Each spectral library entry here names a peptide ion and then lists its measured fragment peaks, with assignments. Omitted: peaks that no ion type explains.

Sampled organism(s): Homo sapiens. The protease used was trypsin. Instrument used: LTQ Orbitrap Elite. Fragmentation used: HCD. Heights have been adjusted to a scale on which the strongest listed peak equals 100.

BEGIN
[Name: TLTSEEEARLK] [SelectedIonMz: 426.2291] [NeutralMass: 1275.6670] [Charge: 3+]
Product m/z | rel. int. | ion
---: | ---: | ---:
129.102 | 6 | y1-H2O
130.086 | 5 | y1-NH3
147.112 | 4 | y1
161.092 | 15 | TS-CO internal
171.076 | 9 | TS-H2O internal
187.144 | 100 | a2
189.087 | 16 | TS internal
199.070 | 3 | SE-H2O internal
215.139 | 13 | b2
217.081 | 6 | SE internal
244.172 | 2 | y4²⁺
259.092 | 2 | EE internal
260.193 | 2 | y2
364.206 | 4 | y6-H2O²⁺
373.212 | 3 | y6²⁺
416.297 | 3 | y3
428.731 | 9 | y7-H2O²⁺
429.226 | 3 | y7-NH3²⁺
437.732 | 5 | y7²⁺
472.244 | 2 | y8-H2O²⁺
481.251 | 18 | y8²⁺
487.332 | 13 | y4
522.769 | 5 | y9-H2O²⁺
531.774 | 22 | y9²⁺
598.364 | 2 | y5-H2O
599.347 | 2 | y5-NH3
616.377 | 18 | y5
727.405 | 4 | y6-H2O
728.388 | 3 | y6-NH3
745.420 | 27 | y6
856.447 | 4 | y7-H2O
874.459 | 25 | y7
943.478 | 3 | y8-H2O
961.497 | 13 | y8
END
Posterior probability: 99%

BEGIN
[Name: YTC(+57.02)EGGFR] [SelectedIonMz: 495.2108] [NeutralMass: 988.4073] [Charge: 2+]
Product m/z | rel. int. | ion
---: | ---: | ---:
120.080 | 4 | imm F
133.043 | 15 | imm C(cam)
136.075 | 100 | imm Y
158.092 | 3 | y1-NH3
175.119 | 11 | y1
234.090 | 2 | TC(+57.02)-CO internal
237.123 | 37 | a2
244.073 | 2 | TC(+57.02)-H2O internal
247.107 | 3 | b2-H2O
262.086 | 9 | TC(+57.02) internal
262.118 | 2 | GGF internal
265.118 | 10 | b2
272.070 | 2 | C(+57.02)E-H2O internal
290.080 | 4 | C(+57.02)E internal
322.187 | 2 | y2
347.102 | 2 | C(+57.02)EG internal
354.149 | 3 | y6-H2O²⁺
354.646 | 3 | y6-NH3²⁺
362.181 | 2 | y3-NH3
363.156 | 8 | y6²⁺
379.206 | 4 | y3
404.124 | 2 | C(+57.02)EGG internal
407.136 | 4 | b3-H2O
413.680 | 3 | y7²⁺
419.200 | 5 | y4-NH3
436.230 | 43 | y4
565.272 | 40 | y5
707.288 | 3 | y6-H2O
708.281 | 5 | y6-NH3
725.303 | 93 | y6
808.341 | 5 | y7-H2O
826.350 | 48 | y7
END
Posterior probability: 99%